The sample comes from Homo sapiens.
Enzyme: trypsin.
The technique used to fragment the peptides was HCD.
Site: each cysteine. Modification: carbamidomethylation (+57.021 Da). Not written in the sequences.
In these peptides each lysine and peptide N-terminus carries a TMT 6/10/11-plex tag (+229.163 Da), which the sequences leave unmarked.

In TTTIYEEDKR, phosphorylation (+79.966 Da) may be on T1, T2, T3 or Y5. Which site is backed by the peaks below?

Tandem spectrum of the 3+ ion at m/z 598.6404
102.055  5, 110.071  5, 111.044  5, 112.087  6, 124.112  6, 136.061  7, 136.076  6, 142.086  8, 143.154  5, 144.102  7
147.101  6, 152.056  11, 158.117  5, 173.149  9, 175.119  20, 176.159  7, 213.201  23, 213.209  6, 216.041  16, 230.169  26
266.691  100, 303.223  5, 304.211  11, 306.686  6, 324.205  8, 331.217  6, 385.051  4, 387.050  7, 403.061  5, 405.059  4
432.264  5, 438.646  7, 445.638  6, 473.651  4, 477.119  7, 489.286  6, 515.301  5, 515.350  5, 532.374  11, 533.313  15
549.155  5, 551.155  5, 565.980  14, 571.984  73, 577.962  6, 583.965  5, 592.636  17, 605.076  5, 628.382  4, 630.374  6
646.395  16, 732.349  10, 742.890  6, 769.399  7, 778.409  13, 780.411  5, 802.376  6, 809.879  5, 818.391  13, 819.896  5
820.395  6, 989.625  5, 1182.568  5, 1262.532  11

TTTIY[+79.9663]EEDKR, with Y5 as the site. For b3 at 533.313 and b4 at 646.395, Y5 gives a match and placement on T3 gives none. Ion(s) b2 at 432.264, b3 at 533.313 and b4 at 646.395: match for Y5, no match for T2. b3 at 533.313, b4 at 646.395 and y9++ at 732.349 can be matched with the modification on Y5, but not with it on T1.

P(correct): 0.99
What each peak is: y1 175.119 | y2 532.374 | y2++ 266.691 | y3++ 324.205 | y9++ 732.349 | b1 331.217 | b2 432.264 | b3 533.313 | b4 646.395 | b8 1262.532 | y2-NH3 515.350 | y3-NH3 630.374 | b3-H2O 515.301 | b4-H2O 628.382 | a1 303.223 | prec-H3PO4+++ 565.980 | prec-H2O+++ 592.636 | imm(E) 102.055 | imm(R-NH3) 112.087 | imm(Y) 136.076 | imm(Y(ph)) 216.041 | intact tag 230.169